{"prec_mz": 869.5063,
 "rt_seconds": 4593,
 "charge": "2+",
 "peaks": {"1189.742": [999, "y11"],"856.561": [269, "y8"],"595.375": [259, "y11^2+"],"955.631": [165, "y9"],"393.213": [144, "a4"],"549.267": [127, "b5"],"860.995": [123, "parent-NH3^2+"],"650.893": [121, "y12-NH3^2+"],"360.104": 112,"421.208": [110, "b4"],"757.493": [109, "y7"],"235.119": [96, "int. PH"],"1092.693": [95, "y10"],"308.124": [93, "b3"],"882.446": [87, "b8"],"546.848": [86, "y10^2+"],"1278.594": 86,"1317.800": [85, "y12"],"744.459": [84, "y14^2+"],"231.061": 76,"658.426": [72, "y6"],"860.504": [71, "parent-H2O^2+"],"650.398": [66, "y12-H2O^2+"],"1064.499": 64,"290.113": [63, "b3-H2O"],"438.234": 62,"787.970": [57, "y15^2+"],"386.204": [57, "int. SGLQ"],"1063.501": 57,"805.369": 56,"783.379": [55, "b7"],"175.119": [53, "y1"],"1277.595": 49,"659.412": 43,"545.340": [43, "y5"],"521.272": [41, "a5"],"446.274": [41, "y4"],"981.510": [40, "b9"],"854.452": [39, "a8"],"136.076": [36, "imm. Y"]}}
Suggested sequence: YSGLQPHVVVLVATVR
Conf.: 99%
Modified residues: none | Error: +2.5 ppm | Backbone bonds with an ion: 13 of 15 | Protein: C-1-tetrahydrofolate synthase, cytoplasmic (Mthfd1, P27653) | Species: Rattus norvegicus | Observed mass: 1736.998 Da | Stretches of unproven order: A13-V15

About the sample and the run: The biological material was derived from Rattus norvegicus. Recorded for this sample: strain: BXH6 recombinant inbred; material: liver; genotype: Tuft1 nonsense mutant. Proteins were subjected to digestion with trypsin. Spectra were acquired by HCD fragmentation; the instrument was Orbitrap Exploris 480.